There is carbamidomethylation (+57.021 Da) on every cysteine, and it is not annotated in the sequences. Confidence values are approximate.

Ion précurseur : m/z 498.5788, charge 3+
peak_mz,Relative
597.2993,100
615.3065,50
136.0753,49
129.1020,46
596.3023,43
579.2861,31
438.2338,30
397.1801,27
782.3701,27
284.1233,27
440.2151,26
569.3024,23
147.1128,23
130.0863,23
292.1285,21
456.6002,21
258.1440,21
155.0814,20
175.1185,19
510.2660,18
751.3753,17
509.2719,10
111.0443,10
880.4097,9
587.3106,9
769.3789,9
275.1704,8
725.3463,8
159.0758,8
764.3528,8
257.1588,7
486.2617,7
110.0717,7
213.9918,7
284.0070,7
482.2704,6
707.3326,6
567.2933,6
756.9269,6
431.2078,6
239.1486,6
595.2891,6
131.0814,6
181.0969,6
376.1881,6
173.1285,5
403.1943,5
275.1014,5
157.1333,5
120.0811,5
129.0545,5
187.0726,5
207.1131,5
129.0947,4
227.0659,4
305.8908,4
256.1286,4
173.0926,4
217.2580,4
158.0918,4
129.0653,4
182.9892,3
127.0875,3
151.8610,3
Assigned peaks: {"b5-H2O": 597.2993, "b5": 615.3065, "immonium Y": 136.0753, "y1-H2O": 129.1020, "y5": 596.3023, "y3": 438.2338, "b3-H2O": 397.1801, "y7": 782.3701, "int(PGE)": 284.1233, "y8++": 440.2151, "y1": 147.1128, "y1-NH3": 130.0863, "int(YQ)": 292.1285, "y2-NH3": 258.1440, "int(PG)": 155.0814, "b4-H2O": 510.2660, "b7-H2O": 751.3753, "y4": 509.2719, "b8-H2O": 880.4097, "a5": 587.3106, "b7": 769.3789, "y2": 275.1704, "y6": 725.3463, "int(SA)": 159.0758, "y7-H2O": 764.3528, "y2-H2O": 257.1588, "y6-H2O": 707.3326, "y8-H2O++": 431.2078, "int(SA-CO)": 131.0814, "b7-H2O++": 376.1881, "int(GE)": 187.0726, "b4-NH3++": 256.1286, "int(PG-CO)": 127.0875}
Leading candidate: (+42.01)-ESRLSPGESAYQK
P(correct): 99%
Modified residues: acetylation on the N-terminus
Elemental formula: C63H100N18O24
Precursor error: -0.8 ppm
Intensity explained: 74%
Bond coverage: 8 of 12
Source protein: Phostensin (PPP1R18, Q6NYC8)
Residues: 220-232
Taxon: Homo sapiens

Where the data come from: Sample source (organism): Homo sapiens. Fragmented by HCD.